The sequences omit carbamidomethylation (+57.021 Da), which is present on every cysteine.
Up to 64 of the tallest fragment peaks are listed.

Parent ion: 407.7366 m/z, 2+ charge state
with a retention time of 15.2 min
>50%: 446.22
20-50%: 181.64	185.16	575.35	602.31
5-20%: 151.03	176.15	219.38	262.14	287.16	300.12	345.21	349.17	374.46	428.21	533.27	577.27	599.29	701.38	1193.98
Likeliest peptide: IVGVPSDK
Conf.: secure, 99%
Other candidates: -
Modifications: none
Chemical formula: C36H63N9O12
Calculated monoisotopic mass: 813.4596 Da
Backbone bonds with an ion: 5 of 7
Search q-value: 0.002
Source protein: Choline-phosphate cytidylyltransferase (PCT1, P13259)
Position in protein: 136-143
Taxon: Saccharomyces cerevisiae
Observed mass: 813.459 Da
Stretches of unproven order: G3-V4, D7-K8
Fragment matches: 185.16 is a2+; 262.14 is y2+; 300.12 is internal PSD; 349.17 is y3+; 428.21 is y4-H2O+; 446.22 is y4+; 602.31 is y6+; 701.38 is y7+

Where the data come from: The sample was sourced from Saccharomyces cerevisiae. For digestion, trypsin was used. Instrument = Orbitrap Eclipse; fragmentation = HCD.